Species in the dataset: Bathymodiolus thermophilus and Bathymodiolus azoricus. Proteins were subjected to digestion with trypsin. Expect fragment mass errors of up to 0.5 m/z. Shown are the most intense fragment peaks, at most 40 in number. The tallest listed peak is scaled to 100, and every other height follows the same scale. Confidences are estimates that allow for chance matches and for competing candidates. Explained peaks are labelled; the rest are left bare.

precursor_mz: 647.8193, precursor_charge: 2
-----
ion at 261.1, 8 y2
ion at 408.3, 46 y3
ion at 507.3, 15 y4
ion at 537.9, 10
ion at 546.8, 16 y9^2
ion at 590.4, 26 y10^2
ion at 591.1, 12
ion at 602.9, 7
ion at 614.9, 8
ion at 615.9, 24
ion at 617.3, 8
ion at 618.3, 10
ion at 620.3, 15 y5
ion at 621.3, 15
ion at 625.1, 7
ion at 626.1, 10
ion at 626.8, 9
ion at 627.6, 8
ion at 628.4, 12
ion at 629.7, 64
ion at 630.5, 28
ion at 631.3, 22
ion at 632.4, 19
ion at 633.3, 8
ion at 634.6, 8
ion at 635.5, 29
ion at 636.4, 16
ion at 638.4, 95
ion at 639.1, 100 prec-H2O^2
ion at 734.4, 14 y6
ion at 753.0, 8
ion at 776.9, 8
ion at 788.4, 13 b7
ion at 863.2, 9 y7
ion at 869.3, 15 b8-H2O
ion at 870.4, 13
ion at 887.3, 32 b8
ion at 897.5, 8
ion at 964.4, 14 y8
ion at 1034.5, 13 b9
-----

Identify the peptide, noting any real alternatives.
DSQTENLVFNK
Est. probability: 0.99

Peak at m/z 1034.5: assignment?
Peak m/z 1034.5 -> b9: the first 9 residues (DSQTENLVF), charge 1+.

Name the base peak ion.
m/z 639.1: prec-H2O^2, the whole peptide after loss of water.

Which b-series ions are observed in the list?
b7, b8 and b9.